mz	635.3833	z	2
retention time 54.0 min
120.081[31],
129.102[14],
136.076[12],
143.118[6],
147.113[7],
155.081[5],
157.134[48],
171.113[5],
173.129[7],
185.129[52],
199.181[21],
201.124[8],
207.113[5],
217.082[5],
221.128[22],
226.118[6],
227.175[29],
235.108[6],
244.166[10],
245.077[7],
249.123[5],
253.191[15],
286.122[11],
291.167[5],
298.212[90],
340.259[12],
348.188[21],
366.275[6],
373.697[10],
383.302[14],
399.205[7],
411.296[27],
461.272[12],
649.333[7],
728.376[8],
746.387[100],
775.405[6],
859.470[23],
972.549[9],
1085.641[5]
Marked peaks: y1 (147.113) | y3 (291.167) | y4 (348.188) | y5 (461.272) | y7 (649.333) | y8 (746.387) | y8 2+ (373.697) | y9 (859.470) | y10 (972.549) | y11 (1085.641) | b2 (185.129) | b3 (298.212) | b4 (411.296) | y1-H2O (129.102) | y8-H2O (728.376) | a2 (157.134) | a4 (383.302) | int LG-CO (143.118) | int PG (155.081) | int LG (171.113) | int IL-CO (199.181) | int IL (227.175) | int PGM (286.122) | int ILL (340.259) | int LPGM (399.205)
Candidate sequences: {"AILLLPGMLGSGK": 0.99}
Chemical formula: C58H104N14O15S
Theoretical neutral mass: 1268.7526 Da
Mass error: -0.5 ppm
Bonds covered: 9 of 12
Protein: Serine hydrolase BPHL (Bphl, Q8R164)
Location: 62-74
Precursor neutral mass: 1268.752 Da
Cleavage: one end was not made by the enzyme
Order not fixed by the main ion series: A1-I2, G7-M8, S11-G12

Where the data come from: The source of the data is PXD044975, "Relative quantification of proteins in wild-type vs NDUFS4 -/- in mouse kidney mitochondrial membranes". The origin of the sample is Mus musculus. The sample: material: kidney mitochondrial membranes; genotype: Ndufs4 knockout (-/-); health: Leigh syndrome model; time: age 4-5 weeks. Protease used: trypsin. Acquisition: HCD on Q Exactive HF.